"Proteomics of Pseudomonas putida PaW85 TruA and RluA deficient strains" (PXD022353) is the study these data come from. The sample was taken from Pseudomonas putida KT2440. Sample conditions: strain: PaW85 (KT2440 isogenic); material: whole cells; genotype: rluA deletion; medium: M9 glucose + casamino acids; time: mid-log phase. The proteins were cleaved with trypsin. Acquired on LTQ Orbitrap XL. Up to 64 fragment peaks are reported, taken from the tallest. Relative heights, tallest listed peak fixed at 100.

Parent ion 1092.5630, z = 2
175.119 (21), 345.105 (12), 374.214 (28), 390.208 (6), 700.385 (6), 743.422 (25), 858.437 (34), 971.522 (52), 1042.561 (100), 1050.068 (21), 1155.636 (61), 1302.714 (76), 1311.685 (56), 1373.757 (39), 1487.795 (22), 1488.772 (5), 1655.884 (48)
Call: ALNDDPANAFLALDQQIAQR
Confidence: 90%
Theoretical neutral mass: 2183.0971 Da; Precursor mass error: +6.6 ppm; Share of listed intensity explained: 85%; Neutral mass: 2183.111 Da; Order not shown by the fragments: A1-D5, P6-A7, Q15-I17, A18-Q19
Fragment ions: y1+ 175.119 | internal NDD 345.105 | y3+ 374.214 | y6+ 743.422 | y7+ 858.437 | y8+ 971.522 | y9+ 1042.561 | y10+ 1155.636 | y11+ 1302.714 | y12+ 1373.757 | y13+ 1487.795 | y15+ 1655.884